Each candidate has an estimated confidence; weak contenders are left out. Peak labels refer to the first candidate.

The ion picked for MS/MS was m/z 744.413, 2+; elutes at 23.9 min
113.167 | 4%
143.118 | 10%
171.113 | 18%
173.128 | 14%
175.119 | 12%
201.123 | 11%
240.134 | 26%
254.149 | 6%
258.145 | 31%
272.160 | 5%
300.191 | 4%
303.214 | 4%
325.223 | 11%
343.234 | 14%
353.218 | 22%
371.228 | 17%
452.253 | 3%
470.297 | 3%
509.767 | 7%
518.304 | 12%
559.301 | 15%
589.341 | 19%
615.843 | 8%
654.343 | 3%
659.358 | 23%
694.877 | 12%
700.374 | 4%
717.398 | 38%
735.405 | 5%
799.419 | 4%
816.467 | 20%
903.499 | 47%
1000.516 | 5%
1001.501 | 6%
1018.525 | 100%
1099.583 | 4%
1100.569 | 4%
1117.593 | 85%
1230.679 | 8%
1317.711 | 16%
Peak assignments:
y1 175.119
y2 303.214
y4 518.304
y5 589.341
y6 717.398
y7 816.467
y8 903.499
y8 2+ 452.253
y9 1018.525
y9 2+ 509.767
y10 1117.593
y10 2+ 559.301
y11 1230.679
y11 2+ 615.843
y12 1317.711
y12 2+ 659.358
y13 2+ 694.877
b2 171.113
b3 258.145
b4 371.228
b5 470.297
y6-NH3 700.374
y9-H2O 1000.516
y9-NH3 1001.501
y10-H2O 1099.583
y10-NH3 1100.569
b3-H2O 240.134
b4-H2O 353.218
b7-H2O 654.343
a2 143.118
a4 343.234
parent-H2O 2+ 735.405
internal SI-CO 173.128
internal SI 201.123
internal ASI-H2O 254.149
internal ASI 272.160
internal SIV 300.191
What it could be:
#1 VASIVDSVQASQKR, probability 99%
Modifications: none | Explained intensity: 97% | Bonds covered: 12 of 13 | Taxon: Homo sapiens | Residues the ladder does not order: S11-Q12

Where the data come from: The sample derives from Homo sapiens. Recorded for this sample: material: right atrium biopsy; clinical group: mitral valve regurgitation; fraction: 11. enzyme=trypsin. Peptides were fragmented with HCD and the spectra were recorded on Q Exactive.